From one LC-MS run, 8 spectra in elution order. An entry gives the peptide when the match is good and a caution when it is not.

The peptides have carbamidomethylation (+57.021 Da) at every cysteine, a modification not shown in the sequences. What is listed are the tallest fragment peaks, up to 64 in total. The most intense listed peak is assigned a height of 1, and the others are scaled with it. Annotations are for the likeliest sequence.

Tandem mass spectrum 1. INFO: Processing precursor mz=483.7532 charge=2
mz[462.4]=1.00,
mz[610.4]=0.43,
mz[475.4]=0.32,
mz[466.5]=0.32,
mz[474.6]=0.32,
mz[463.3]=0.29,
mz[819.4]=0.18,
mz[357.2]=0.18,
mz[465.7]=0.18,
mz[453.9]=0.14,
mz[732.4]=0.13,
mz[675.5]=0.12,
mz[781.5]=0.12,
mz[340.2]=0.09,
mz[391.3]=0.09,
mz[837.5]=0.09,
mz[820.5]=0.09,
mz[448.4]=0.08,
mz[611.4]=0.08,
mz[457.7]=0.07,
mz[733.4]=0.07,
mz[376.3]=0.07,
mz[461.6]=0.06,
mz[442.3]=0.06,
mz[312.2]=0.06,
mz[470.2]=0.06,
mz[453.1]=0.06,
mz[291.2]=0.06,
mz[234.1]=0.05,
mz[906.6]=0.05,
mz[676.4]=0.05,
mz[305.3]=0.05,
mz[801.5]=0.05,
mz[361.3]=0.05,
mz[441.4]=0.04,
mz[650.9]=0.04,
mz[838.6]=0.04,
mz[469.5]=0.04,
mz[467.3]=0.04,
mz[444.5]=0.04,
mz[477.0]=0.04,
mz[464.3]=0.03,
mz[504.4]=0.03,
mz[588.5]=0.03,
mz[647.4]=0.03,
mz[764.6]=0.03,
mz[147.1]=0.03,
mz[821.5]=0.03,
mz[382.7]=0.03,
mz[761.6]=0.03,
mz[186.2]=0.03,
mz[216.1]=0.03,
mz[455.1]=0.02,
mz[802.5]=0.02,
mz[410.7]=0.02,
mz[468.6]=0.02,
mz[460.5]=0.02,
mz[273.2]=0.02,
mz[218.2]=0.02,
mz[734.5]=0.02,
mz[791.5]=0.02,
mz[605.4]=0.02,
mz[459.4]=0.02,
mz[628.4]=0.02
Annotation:
147.1: y1
218.2: y2
305.3: y3
376.3: y4
463.3: y5
610.4: y6
781.5: y7
391.3: y7(2+)
186.2: b2
357.2: b3
504.4: b4
340.2: b3-NH3
732.4: b7-NH3
474.6: precursor-H2O(2+)
464.3: y5 13C
611.4: y6 13C
733.4: b7-NH3 13C
Top hit: ANK[Carbamyl]FSASAK [high]
Mods: carbamylation on K3
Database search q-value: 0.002
Taxon: Bacillus subtilis

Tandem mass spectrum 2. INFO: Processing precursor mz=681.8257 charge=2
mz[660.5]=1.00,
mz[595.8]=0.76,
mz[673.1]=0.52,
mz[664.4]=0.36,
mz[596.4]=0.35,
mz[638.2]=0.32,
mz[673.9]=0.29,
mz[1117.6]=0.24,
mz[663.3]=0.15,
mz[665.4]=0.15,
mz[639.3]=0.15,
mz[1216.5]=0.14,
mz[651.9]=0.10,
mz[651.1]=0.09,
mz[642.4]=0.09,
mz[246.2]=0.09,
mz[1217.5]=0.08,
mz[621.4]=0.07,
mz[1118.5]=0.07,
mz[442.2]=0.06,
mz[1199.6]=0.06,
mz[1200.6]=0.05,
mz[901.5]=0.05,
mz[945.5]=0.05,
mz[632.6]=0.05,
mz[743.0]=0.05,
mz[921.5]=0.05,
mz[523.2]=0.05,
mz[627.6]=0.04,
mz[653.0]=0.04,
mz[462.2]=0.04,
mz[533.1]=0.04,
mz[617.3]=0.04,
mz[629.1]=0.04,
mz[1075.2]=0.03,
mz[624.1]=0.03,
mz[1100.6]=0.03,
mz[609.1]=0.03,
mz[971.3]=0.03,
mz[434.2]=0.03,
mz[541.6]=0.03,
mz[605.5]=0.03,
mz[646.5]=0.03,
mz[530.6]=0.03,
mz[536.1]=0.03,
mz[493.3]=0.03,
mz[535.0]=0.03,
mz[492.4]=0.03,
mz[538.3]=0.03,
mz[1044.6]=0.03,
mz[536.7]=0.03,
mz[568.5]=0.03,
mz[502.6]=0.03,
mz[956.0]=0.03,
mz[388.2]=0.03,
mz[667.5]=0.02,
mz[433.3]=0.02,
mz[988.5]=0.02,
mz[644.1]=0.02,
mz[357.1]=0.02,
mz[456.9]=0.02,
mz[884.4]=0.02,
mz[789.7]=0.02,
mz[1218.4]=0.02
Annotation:
246.2: y2
462.2: y4
921.5: y8
595.8: y10(2+)
442.2: b3
901.5: b7
988.5: b8
1117.6: b9
1216.5: b10
538.3: b4-H2O
884.4: b7-NH3
1100.6: b9-NH3
1199.6: b10-NH3
673.1: precursor-H2O(2+)
1118.5: b9 13C
1200.6: b10-NH3 13C
1217.5: b10 13C
Top hit: [Carbamyl]-ELRNQGCSEVK [high]
Mods: carbamylation on the N-terminus
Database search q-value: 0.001
Taxon: Bacillus subtilis

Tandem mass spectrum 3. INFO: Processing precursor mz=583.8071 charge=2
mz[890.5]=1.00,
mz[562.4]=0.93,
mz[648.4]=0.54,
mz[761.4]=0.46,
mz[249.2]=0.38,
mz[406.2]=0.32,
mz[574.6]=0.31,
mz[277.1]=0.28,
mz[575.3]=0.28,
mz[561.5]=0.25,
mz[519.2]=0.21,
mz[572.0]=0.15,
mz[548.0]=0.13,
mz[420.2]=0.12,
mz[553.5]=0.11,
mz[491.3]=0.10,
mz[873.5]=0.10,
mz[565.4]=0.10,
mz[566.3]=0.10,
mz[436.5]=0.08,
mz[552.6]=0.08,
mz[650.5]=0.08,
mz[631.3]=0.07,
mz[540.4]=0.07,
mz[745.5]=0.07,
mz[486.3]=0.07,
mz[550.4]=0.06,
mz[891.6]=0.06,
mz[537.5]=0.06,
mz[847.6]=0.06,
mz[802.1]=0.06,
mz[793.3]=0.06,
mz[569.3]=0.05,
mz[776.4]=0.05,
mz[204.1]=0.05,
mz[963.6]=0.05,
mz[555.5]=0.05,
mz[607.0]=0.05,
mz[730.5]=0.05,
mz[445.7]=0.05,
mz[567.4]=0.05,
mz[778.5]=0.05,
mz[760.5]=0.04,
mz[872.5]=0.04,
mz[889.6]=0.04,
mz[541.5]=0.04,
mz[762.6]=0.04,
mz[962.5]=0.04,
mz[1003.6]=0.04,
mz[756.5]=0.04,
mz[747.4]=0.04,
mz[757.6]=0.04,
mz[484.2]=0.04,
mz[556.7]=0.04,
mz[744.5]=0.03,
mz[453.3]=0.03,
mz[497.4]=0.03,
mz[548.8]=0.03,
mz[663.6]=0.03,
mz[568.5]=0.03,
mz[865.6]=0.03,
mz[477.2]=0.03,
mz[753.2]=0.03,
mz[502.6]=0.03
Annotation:
204.1: y2
420.2: y4
648.4: y6
761.4: y7
890.5: y8
445.7: y8(2+)
277.1: b2
406.2: b3
519.2: b4
747.4: b6
963.6: b8
631.3: y6-NH3
744.5: y7-NH3
872.5: y8-H2O
249.2: a2
491.3: a4
574.6: precursor-H2O(2+)
762.6: y7 13C
891.6: y8 13C
Top hit: YIEIGK[Carbamyl]SEGK [moderate]

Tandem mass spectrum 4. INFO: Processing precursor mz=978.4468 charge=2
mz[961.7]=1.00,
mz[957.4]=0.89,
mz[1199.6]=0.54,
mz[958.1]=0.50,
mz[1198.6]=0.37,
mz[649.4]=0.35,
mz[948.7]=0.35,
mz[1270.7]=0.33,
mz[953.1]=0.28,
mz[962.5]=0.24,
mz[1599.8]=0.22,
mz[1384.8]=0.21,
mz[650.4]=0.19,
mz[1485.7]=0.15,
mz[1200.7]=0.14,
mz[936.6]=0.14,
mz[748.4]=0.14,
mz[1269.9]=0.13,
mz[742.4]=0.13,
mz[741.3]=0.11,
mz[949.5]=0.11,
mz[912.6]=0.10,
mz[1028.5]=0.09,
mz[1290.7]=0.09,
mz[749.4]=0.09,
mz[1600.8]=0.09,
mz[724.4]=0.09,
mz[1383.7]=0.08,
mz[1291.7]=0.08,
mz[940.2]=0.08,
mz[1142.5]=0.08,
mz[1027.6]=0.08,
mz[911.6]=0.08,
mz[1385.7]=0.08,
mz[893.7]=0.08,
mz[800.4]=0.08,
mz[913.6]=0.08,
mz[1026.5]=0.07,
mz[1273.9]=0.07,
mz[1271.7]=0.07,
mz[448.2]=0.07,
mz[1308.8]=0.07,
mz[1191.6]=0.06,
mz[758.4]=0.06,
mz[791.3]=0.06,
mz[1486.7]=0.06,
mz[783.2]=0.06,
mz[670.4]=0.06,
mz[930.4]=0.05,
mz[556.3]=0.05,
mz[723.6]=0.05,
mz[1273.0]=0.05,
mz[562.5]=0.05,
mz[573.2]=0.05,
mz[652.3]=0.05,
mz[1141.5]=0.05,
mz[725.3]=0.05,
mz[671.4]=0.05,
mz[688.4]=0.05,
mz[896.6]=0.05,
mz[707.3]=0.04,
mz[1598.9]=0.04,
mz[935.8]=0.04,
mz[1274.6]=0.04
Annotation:
448.2: y4
649.4: y6
748.4: y7
911.6: y8
1026.5: y9
1141.5: y10
1198.6: y11
1269.9: y12
1383.7: y13
1598.9: y15
573.2: b4
758.4: b6
930.4: b8
556.3: b4-NH3
670.4: b5-NH3
741.3: b6-NH3
912.6: b8-H2O
1027.6: b9-H2O
1028.5: b9-NH3
1191.6: b10-NH3
1290.7: b11-NH3
650.4: y6 13C
1291.7: b11-NH3 13C
Top hit: [Carbamyl]-KWNTNAGDDYVSNGPFK [low]; K[Carbamyl]WNTNAGDDYVSNGPFK [low]
Taxon: Bacillus subtilis

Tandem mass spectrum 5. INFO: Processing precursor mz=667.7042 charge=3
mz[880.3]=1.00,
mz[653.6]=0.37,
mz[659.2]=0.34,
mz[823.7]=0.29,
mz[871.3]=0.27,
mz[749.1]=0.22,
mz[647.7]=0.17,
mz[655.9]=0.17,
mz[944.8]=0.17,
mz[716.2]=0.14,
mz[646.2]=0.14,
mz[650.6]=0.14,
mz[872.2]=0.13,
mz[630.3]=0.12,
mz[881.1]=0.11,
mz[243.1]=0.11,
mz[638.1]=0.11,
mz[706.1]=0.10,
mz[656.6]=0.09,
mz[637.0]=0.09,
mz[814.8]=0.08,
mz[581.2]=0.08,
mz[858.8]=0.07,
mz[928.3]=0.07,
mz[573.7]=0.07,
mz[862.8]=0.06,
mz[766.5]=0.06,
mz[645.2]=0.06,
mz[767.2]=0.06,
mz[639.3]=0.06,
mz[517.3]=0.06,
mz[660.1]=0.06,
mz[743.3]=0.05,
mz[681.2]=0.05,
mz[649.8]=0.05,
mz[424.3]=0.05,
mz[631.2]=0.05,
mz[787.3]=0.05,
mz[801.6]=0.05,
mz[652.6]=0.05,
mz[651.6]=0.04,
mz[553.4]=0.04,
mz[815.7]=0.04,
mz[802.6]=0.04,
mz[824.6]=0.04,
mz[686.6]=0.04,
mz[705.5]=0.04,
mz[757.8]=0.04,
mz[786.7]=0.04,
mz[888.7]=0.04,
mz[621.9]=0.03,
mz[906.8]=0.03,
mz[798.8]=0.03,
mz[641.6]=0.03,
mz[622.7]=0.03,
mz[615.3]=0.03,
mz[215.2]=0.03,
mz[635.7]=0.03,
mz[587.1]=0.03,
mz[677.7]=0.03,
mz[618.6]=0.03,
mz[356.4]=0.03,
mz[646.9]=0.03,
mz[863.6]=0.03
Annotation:
517.3: y4
630.3: y5
888.7: y7
659.2: y11(2+)
716.2: y12(2+)
766.5: y13(2+)
823.7: y14(2+)
880.3: y15(2+)
944.8: y16(2+)
243.1: b2
356.4: b3
650.6: y11-H2O(2+)
215.2: a2
631.2: y5 13C
Top hit: IELNTLGRDTSK[Carbamyl]LEQIK [high]
Mods: carbamylation on K12
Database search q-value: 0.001
Taxon: Bacillus subtilis

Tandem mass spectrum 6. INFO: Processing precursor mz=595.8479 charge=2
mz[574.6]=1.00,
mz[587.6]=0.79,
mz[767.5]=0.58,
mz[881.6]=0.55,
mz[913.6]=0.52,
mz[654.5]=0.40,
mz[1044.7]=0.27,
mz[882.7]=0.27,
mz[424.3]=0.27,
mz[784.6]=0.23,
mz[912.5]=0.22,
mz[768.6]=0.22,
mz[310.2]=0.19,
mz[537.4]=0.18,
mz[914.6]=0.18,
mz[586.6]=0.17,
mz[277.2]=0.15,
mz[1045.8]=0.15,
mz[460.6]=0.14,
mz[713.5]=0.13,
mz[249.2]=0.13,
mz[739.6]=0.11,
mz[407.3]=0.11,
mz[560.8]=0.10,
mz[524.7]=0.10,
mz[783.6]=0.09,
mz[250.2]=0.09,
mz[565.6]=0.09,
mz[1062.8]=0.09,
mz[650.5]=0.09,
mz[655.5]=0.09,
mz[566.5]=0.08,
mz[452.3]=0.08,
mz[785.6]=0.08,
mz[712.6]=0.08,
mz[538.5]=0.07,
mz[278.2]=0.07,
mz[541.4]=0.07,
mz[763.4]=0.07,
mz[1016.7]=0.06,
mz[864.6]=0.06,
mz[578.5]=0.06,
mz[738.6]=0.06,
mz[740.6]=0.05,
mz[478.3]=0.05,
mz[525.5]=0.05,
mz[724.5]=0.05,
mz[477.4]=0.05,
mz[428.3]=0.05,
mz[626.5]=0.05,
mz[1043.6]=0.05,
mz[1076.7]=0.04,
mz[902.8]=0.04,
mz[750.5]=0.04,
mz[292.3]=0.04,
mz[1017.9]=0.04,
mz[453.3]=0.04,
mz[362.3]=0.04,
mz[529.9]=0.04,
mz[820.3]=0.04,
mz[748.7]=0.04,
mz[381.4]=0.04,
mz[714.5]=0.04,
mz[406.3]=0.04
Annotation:
310.2: y2
424.3: y3
537.4: y4
650.5: y5
460.6: y7(2+)
428.3: b3
541.4: b4
654.5: b5
767.5: b6
881.6: b7
1044.7: b8
292.3: y2-H2O
406.3: y3-H2O
407.3: y3-NH3
750.5: b6-NH3
864.6: b7-NH3
626.5: a5
739.6: a6
1016.7: a8
538.5: y4 13C
655.5: b5 13C
768.6: b6 13C
882.7: b7 13C
1045.8: b8 13C
Top hit: [Carbamyl]-VERLLINYK [high]
Mods: carbamylation on the N-terminus
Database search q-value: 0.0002
Taxon: Bacillus subtilis

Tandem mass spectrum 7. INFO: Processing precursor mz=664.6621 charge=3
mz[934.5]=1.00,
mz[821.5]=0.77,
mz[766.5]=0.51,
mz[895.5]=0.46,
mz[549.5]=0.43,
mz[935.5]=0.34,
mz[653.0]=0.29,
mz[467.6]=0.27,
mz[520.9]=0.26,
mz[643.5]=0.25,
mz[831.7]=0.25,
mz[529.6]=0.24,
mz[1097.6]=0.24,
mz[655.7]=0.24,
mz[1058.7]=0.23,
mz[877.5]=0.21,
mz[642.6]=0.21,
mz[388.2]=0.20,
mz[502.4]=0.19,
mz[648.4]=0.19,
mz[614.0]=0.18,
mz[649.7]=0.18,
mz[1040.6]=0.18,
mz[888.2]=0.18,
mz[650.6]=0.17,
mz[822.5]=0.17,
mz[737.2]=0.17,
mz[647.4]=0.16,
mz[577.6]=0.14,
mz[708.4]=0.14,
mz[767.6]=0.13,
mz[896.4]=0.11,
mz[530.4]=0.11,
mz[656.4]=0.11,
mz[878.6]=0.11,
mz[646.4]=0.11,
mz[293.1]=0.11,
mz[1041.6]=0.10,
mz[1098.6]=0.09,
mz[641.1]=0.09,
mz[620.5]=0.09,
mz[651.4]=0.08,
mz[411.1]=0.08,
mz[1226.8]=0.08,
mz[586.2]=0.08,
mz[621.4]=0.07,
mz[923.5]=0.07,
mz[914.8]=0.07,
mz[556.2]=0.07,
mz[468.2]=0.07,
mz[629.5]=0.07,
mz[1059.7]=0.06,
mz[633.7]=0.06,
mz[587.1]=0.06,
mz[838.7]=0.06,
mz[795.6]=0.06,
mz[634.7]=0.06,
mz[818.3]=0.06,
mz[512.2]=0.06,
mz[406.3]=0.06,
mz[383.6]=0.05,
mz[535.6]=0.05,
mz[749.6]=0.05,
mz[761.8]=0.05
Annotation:
388.2: y4
502.4: y5
766.5: y7
895.5: y8
1058.7: y9
586.2: y10(2+)
708.4: b5
821.5: b6
934.5: b7
1097.6: b8
549.5: b8(2+)
614.0: b9(2+)
831.7: b13(2+)
923.5: b15(2+)
647.4: y6-H2O
648.4: y6-NH3
877.5: y8-H2O
1040.6: y9-H2O
520.9: y9-H2O(2+)
737.2: b11-H2O(2+)
888.2: b14(2+) or y15-H2O(2+)
767.6: y7 13C
822.5: b6 13C
878.6: y8-H2O 13C
896.4: y8 13C
935.5: b7 13C
1041.6: y9-H2O 13C
1059.7: y9 13C
1098.6: b8 13C
Top hit: [Carbamyl]-RTYDEILYETYNGIAK [moderate]

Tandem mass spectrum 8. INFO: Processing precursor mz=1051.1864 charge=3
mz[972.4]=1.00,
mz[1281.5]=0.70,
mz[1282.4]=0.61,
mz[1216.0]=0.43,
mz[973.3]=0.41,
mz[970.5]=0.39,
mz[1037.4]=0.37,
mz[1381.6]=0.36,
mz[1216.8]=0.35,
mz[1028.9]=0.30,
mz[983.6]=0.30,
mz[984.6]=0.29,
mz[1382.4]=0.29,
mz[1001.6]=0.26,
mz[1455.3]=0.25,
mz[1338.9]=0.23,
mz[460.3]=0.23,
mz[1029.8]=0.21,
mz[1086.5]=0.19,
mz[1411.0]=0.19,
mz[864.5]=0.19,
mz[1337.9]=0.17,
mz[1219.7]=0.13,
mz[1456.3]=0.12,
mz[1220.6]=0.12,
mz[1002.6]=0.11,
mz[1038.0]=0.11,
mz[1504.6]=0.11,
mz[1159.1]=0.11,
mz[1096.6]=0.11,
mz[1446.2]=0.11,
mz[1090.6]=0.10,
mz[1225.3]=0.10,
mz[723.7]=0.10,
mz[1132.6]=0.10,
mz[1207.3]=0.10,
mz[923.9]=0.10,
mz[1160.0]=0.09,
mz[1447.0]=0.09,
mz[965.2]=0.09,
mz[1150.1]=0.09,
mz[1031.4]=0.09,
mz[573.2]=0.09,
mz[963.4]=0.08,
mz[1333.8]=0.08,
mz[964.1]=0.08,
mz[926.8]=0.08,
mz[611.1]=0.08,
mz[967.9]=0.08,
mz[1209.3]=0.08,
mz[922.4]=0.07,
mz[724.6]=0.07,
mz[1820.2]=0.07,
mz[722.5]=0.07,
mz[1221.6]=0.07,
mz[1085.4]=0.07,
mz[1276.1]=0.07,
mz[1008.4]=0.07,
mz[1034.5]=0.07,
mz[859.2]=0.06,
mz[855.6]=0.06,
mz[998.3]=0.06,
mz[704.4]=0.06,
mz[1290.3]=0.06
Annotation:
864.5: y8
1001.6: y9
1132.6: y10
1219.7: y11
723.7: y13(2+)
859.2: y15(2+)
573.2: y15(3+)
923.9: y16(2+)
972.4: y17(2+)
1028.9: y18(2+)
1085.4: y19(2+)
1216.0: y21(2+)
1281.5: y22(2+)
1337.9: y23(2+)
1381.6: y24(2+)
970.5: y25(3+)
722.5: b6
983.6: b8
1096.6: b9
1820.2: b15
460.3: b4-H2O
1002.6: y9 13C
1220.6: y11 13C
Top hit: [Carbamyl]-SIFSIMNFLLPERDILSMHCSANVGEK [moderate]

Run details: Taxon: Bacillus subtilis subsp. subtilis str. 168. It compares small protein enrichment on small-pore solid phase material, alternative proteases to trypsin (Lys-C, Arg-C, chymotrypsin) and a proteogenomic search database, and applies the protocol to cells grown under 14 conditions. Sample details: strain: 168 trp+; material: cells; extract: Lys-C digest; method: LTQ Orbitrap Elite, CID. Digest: trypsin. Ion dissociation was performed by CID. Low-resolution MS/MS; allow 0.5 m/z on fragment masses.